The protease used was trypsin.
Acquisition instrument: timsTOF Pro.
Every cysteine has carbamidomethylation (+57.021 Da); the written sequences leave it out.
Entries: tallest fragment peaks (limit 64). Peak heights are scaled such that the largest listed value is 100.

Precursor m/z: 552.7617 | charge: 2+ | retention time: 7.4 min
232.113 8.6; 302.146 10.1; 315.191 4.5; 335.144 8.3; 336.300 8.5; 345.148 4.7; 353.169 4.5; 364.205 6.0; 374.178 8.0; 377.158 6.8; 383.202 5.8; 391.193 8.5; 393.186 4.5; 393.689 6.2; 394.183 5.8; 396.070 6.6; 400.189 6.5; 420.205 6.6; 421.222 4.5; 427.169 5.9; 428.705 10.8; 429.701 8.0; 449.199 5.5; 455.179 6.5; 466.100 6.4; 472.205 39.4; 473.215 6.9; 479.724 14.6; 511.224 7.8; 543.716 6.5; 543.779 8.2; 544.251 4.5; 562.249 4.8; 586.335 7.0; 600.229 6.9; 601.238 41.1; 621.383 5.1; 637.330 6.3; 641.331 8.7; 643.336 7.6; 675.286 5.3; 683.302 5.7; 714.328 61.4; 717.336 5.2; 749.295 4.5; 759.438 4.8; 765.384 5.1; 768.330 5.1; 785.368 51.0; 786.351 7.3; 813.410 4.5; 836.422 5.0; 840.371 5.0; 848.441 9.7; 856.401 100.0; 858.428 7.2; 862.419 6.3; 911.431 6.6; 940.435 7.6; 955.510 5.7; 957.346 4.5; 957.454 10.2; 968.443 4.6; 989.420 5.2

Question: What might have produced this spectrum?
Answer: FTAALEHCR
Confidence: high

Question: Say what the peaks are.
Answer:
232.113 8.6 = ?; 302.146 10.1 = b_3-H2O; 315.191 4.5 = ?; 335.144 8.3 = y_2; 336.300 8.5 = ?; 345.148 4.7 = ?; 353.169 4.5 = ?; 364.205 6.0 = ?; 374.178 8.0 = ?; 377.158 6.8 = ?; 383.202 5.8 = ?; 391.193 8.5 = b_4; 393.186 4.5 = y_6^2; 393.689 6.2 = ?; 394.183 5.8 = ?; 396.070 6.6 = ?; 400.189 6.5 = ?; 420.205 6.6 = ?; 421.222 4.5 = ?; 427.169 5.9 = ?; 428.705 10.8 = y_7^2; 429.701 8.0 = ?; 449.199 5.5 = ?; 455.179 6.5 = y_3-NH3; 466.100 6.4 = ?; 472.205 39.4 = y_3; 473.215 6.9 = ?; 479.724 14.6 = ?; 511.224 7.8 = ?; 543.716 6.5 = ?; 543.779 8.2 = ?; 544.251 4.5 = p-NH3^2; 562.249 4.8 = ?; 586.335 7.0 = ?; 600.229 6.9 = ?; 601.238 41.1 = ?; 621.383 5.1 = ?; 637.330 6.3 = ?; 641.331 8.7 = ?; 643.336 7.6 = ?; 675.286 5.3 = ?; 683.302 5.7 = ?; 714.328 61.4 = y_5; 717.336 5.2 = ?; 749.295 4.5 = ?; 759.438 4.8 = ?; 765.384 5.1 = ?; 768.330 5.1 = ?; 785.368 51.0 = y_6; 786.351 7.3 = ?; 813.410 4.5 = ?; 836.422 5.0 = ?; 840.371 5.0 = ?; 848.441 9.7 = ?; 856.401 100.0 = y_7; 858.428 7.2 = ?; 862.419 6.3 = ?; 911.431 6.6 = ?; 940.435 7.6 = ?; 955.510 5.7 = ?; 957.346 4.5 = ?; 957.454 10.2 = y_8; 968.443 4.6 = ?; 989.420 5.2 = ?

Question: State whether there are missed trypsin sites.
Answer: The peptide contains none.

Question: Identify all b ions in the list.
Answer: b4.